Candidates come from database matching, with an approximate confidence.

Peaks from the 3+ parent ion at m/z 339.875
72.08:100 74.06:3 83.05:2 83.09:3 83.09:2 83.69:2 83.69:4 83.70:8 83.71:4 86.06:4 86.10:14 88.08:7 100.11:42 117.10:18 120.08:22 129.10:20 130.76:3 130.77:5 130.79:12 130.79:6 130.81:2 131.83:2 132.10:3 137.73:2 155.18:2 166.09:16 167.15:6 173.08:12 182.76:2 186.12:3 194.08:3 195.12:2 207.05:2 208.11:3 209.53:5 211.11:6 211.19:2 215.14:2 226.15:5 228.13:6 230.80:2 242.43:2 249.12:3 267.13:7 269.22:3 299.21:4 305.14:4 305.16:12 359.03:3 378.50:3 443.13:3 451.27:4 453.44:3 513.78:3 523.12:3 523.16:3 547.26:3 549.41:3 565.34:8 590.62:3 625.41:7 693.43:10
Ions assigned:
ion	m/z
y1 +F	166.09
y2 +T	267.13
y5 +GKI	565.34
y6 +K	693.43
b2 +VQ	228.13
y2-H2O	249.12
b2-NH3	211.11
internal KG	186.12
internal IT	215.14
internal PK	226.15
internal GKI	299.21
internal PKGKIT	625.41
imm V	72.08
imm T	74.06
imm L/I	86.10
imm F	120.08
Call: VQPKGKITF
ID confidence: 98%
Modifications: none | Calculated mass: 1016.6019 Da | Cleavages seen: 5 of 8 | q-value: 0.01

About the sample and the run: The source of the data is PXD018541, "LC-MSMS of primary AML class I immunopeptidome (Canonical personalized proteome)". The origin of the sample is Homo sapiens. Conditions of this sample: material: leukemic blasts; clinical group: acute myeloid leukemia; extract: MHC class I peptides. The peptides were measured without protease digestion. The experiment used Q Exactive HF as its mass spectrometer.